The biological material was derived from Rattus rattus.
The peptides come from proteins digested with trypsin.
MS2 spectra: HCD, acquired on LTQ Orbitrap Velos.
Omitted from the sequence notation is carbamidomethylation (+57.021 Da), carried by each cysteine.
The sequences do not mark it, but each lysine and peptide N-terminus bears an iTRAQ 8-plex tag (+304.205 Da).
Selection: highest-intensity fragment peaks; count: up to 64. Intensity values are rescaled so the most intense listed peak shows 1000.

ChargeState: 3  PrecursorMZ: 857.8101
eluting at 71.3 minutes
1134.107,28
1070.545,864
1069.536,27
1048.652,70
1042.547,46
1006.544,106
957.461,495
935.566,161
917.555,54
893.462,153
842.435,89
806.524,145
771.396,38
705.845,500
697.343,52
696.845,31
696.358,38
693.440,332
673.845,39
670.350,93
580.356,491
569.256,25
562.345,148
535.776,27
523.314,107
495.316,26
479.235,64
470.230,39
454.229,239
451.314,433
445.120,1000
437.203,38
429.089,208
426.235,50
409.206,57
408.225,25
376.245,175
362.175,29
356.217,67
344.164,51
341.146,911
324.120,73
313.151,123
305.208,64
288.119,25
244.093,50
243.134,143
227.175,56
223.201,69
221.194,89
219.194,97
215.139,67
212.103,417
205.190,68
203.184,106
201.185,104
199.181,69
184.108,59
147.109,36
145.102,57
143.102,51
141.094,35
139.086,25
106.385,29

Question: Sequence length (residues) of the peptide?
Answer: 17 residues.

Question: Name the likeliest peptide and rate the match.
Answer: AFM[+15.9949]TADLPNELIELLEK
Confidence: 99%

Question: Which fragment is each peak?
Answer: 288.119 (int. TAD), 305.208 (tag ion), 341.146 (int. PNE), 356.217 (int. ELI), 376.245 (b(1)), 451.314 (y(1)), 454.229 (int. LPNE), 495.316 (a(2)), 523.314 (b(2)), 562.345 (y(2)-H2O), 580.356 (y(2)), 670.350 (b(3)), 693.440 (y(3)), 696.358 (int. PNELIE), 771.396 (b(4)), 806.524 (y(4)), 842.435 (b(5)), 893.462 (b(6)-CH4SO), 917.555 (y(5)-H2O), 935.566 (y(5)), 957.461 (b(6)), 1006.544 (b(7)-CH4SO), 1042.547 (a(7)), 1048.652 (y(6)), 1070.545 (b(7))